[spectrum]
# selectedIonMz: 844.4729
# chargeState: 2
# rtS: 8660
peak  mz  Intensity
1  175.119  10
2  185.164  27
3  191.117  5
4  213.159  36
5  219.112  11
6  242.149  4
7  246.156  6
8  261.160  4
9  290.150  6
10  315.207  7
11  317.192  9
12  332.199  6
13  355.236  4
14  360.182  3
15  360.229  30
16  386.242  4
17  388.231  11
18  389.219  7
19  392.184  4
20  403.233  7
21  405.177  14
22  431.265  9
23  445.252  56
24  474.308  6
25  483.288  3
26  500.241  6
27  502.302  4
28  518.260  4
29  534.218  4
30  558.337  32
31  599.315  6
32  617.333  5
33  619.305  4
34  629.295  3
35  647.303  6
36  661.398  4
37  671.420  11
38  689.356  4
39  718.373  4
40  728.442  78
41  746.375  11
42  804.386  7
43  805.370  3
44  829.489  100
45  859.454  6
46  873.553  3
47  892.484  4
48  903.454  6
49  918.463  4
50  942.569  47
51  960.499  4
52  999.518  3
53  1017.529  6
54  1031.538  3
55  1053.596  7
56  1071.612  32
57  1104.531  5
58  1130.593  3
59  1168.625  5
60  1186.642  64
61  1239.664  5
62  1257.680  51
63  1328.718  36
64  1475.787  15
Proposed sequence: VLFAADELTGLIGAAAR
Assignment confidence: 0.99
Formula: C76H126N20O23; Bonds covered: 15 of 16; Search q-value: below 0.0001; Measured neutral mass: 1686.931 Da
Peaks accounted for:
m/z 175.119: y1
m/z 185.164: a2
m/z 191.117: internal-FA-CO
m/z 213.159: b2
m/z 219.112: internal-FA
m/z 242.149: internal-IGA
m/z 246.156: y2
m/z 261.160: internal-LF
m/z 290.150: internal-FAA
m/z 317.192: y3
m/z 332.199: internal-LFA
m/z 355.236: internal-LIGA
m/z 360.229: b3
m/z 388.231: y4
m/z 403.233: internal-LFAA
m/z 405.177: internal-FAAD
m/z 431.265: b4
m/z 445.252: y5
m/z 474.308: a5
m/z 502.302: b5
m/z 558.337: y6
m/z 599.315: b6-H2O
m/z 617.333: b6
m/z 671.420: y7
m/z 718.373: a7
m/z 728.442: y8
m/z 746.375: b7
m/z 829.489: y9
m/z 859.454: b8
m/z 942.569: y10
m/z 960.499: b9
m/z 999.518: b10-H2O
m/z 1017.529: b10
m/z 1053.596: y11-H2O
m/z 1071.612: y11
m/z 1168.625: y12-H2O
m/z 1186.642: y12
m/z 1239.664: y13-H2O
m/z 1257.680: y13
m/z 1328.718: y14
m/z 1475.787: y15

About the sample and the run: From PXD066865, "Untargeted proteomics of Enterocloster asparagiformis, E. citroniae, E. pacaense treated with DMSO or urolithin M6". Conditions of this sample: material: cell lysate; treatment: vehicle (DMSO); time: 4 h. The sample was digested using trypsin. Instrument = Orbitrap Fusion.